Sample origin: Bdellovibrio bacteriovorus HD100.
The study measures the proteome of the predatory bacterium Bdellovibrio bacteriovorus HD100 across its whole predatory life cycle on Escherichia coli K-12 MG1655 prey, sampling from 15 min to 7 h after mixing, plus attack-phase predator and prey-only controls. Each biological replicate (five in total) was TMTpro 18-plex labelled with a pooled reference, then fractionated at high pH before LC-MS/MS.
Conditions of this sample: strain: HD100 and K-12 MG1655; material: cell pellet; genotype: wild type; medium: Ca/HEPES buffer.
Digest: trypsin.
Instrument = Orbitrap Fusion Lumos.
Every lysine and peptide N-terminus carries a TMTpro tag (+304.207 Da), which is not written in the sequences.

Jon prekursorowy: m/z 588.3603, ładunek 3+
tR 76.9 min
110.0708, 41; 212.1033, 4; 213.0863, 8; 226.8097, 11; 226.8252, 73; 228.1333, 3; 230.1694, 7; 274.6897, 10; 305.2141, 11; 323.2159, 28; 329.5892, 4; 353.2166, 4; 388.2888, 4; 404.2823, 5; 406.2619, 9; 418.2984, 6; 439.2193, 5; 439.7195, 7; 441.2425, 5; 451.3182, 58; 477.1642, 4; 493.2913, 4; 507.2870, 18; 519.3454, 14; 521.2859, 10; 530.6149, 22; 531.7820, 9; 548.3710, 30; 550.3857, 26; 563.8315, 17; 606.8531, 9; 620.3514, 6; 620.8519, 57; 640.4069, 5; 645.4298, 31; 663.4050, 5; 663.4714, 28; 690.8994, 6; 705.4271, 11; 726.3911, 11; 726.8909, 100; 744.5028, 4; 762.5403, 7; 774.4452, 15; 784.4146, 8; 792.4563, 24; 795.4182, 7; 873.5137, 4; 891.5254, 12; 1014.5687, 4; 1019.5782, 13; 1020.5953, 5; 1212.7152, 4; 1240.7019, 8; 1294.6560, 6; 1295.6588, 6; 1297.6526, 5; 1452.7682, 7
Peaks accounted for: y1 +K 451.3182; y2 +P 548.3710; y2^2 274.6897; y3 +P 645.4298; y3^2 323.2159; b1 +T 406.2619; b2 +I 519.3454; b3 +W 705.4271; b4 +S 792.4563; b5 +V 891.5254; b6 +Q 1019.5782; b4-H2O 774.4452; b5-H2O 873.5137; intact tag 305.2141
Ranked matches: {"TIWSVQVPPK": "secure, 99%"}
Elemental formula: C71[13C]14H137N15[15N]4O20
Theoretical neutral mass: 1762.0638 Da
Error: -2.7 ppm
Explained intensity: 31%
Source protein: Outer membrane lipoprotein carrier protein (lolA, Q6MGT0)
Protein's organism: Bdellovibrio bacteriovorus
Neutral mass: 1762.059 Da